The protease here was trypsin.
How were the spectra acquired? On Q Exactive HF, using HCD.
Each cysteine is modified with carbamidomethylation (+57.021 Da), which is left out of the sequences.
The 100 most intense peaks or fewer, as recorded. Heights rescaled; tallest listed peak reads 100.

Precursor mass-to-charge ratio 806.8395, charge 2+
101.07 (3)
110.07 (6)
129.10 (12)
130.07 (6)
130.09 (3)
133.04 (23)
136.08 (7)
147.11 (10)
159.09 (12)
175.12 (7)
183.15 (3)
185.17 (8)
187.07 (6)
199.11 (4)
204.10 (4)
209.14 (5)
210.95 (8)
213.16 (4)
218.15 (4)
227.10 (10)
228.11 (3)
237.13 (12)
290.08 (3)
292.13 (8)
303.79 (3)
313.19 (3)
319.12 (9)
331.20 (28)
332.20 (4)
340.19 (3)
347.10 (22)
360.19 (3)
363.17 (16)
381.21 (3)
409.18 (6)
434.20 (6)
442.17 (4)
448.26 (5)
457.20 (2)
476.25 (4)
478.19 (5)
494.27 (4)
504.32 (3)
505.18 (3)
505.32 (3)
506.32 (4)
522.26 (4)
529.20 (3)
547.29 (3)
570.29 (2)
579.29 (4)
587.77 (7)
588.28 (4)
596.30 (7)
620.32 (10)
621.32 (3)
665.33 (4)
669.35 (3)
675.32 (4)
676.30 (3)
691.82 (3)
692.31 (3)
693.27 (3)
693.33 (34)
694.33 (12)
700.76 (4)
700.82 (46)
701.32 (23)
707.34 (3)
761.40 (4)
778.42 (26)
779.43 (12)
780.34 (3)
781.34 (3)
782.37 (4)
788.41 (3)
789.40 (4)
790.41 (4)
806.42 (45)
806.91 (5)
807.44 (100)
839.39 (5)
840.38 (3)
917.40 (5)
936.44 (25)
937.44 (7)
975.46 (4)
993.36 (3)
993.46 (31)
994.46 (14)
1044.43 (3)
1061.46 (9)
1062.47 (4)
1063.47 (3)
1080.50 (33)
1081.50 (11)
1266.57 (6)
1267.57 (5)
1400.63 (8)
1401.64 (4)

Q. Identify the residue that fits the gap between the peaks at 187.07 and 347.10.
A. A gap of 160.03 fits cysteine (C) with carbamidomethylation, residue mass 160.03.

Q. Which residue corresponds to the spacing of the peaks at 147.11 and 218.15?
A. For a gap of 71.04, the match is alanine (A), with residue mass 71.04.

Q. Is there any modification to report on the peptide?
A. No, none.

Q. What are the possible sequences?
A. GECWSGPGGENTYAK, probability 0.99

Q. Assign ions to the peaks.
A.
mz,ion
1080.50,y11
993.46,y10
936.44,y9
133.04,immonium C(cam)
347.10,b3
994.46,y10 isotope
129.10,y1-H2O
159.09,immonium W
1081.50,y11 isotope
147.11,y1
136.08,immonium Y
937.44,y9 isotope
596.30,y5
1266.57,y12
187.07,b2
1267.57,y12 isotope
839.39,y8
782.37,y7
975.46,y10-H2O
218.15,y2
707.34,y6-H2O
381.21,y3
130.09,y1-NH3

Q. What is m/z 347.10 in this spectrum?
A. The signal at m/z 347.10 corresponds to b3, namely the first 3 residues (GEC), charge 1+.

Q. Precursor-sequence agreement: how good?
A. The calculated value is m/z 806.8385, and the resulting error is +1.3 ppm.

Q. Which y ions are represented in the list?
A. y1, y2, y3, y5, y7, y8, y9, y10, y11 and y12.